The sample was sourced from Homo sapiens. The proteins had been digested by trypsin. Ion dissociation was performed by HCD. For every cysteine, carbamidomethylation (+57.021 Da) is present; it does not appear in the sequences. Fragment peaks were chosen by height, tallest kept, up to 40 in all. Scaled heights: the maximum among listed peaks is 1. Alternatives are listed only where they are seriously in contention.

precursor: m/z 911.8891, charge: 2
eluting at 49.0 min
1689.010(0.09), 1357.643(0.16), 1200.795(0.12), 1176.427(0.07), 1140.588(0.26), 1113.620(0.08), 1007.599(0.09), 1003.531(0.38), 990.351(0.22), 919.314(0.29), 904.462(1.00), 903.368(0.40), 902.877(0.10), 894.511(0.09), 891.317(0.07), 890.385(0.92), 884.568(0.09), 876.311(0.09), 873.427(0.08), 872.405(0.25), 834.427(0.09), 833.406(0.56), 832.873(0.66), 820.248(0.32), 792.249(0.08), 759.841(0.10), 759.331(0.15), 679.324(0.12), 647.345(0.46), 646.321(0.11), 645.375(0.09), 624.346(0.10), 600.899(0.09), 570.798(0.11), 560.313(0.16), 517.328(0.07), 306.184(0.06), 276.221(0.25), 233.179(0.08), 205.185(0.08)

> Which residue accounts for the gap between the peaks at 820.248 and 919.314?
The distance between the peaks is 99.066, which fits the residue mass of valine (V), 99.068.

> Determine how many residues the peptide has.
The peptide has 15 residues.

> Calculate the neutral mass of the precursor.
1821.764 Da, calculated as (m/z − 1.00728) × 2.

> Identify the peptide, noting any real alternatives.
[Carbamyl]-DFCGCHVAWSGSQLR
Posterior probability: 0.99

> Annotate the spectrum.
y5	560.313
y10++	570.798
y6	647.345
y12++	679.324
a6	792.249
b6	820.248
y14++	832.873
a7	891.317
prec-H2O++	902.877
prec-NH3++	903.368
y8	904.462
b7	919.314
b8	990.351
y9	1003.531
y10	1140.588
b9	1176.427
y12	1357.643

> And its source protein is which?
Alpha-N-acetylglucosaminidase (NAGLU, P54802), residues 95 to 109.

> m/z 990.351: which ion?
For m/z 990.351, the assignment is b8: the first 8 residues (DFCGCHVA), charge 1+.

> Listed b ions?
b6, b7, b8 and b9.